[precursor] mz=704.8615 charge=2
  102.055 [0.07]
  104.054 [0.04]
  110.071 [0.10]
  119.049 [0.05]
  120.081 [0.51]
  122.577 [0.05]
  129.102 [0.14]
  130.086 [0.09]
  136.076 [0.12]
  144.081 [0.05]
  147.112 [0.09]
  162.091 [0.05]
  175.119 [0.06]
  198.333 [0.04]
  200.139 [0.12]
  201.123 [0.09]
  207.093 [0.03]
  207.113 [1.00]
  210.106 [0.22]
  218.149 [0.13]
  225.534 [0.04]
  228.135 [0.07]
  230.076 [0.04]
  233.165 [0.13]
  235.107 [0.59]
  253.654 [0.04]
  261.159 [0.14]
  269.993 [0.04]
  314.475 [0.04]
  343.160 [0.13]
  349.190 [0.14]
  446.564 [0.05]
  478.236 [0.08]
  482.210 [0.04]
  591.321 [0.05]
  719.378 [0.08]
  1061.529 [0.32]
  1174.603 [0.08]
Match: SFINDIQLEMAK
ID confidence: almost certain
Next best: -
Mods: none
Elemental formula: C62H101N15O20S
Calculated monoisotopic mass: 1407.7068 Da
Measured neutral mass: 1407.708 Da
Peak annotations:
  102.055 [0.07] [Imm-E]
  104.054 [0.04] [Imm-M]
  110.071 [0.10] [n/a]
  119.049 [0.05] [n/a]
  120.081 [0.51] [Imm-F]
  122.577 [0.05] [n/a]
  129.102 [0.14] [y1-H2O+]
  130.086 [0.09] [y1-NH3+]
  136.076 [0.12] [n/a]
  144.081 [0.05] [n/a]
  147.112 [0.09] [y1+]
  162.091 [0.05] [n/a]
  175.119 [0.06] [n/a]
  198.333 [0.04] [n/a]
  200.139 [0.12] [y2-H2O+]
  201.123 [0.09] [y2-NH3+]
  207.093 [0.03] [n/a]
  207.113 [1.00] [a2+]
  210.106 [0.22] [n/a]
  218.149 [0.13] [y2+]
  225.534 [0.04] [n/a]
  228.135 [0.07] [int. IN]
  230.076 [0.04] [int. ND]
  233.165 [0.13] [int. FI-CO]
  235.107 [0.59] [b2+]
  253.654 [0.04] [n/a]
  261.159 [0.14] [int. FI]
  269.993 [0.04] [n/a]
  314.475 [0.04] [n/a]
  343.160 [0.13] [int. IND]
  349.190 [0.14] [y3+]
  446.564 [0.05] [n/a]
  478.236 [0.08] [y4+]
  482.210 [0.04] [n/a]
  591.321 [0.05] [y5+]
  719.378 [0.08] [y6+]
  1061.529 [0.32] [y9+]
  1174.603 [0.08] [y10+]

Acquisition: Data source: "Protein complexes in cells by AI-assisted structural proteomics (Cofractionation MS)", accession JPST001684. Taxonomy: Bacillus subtilis subsp. subtilis str. 168. Sample conditions: strain: 168. Proteins were proteolysed with trypsin. MS instrument: Q Exactive.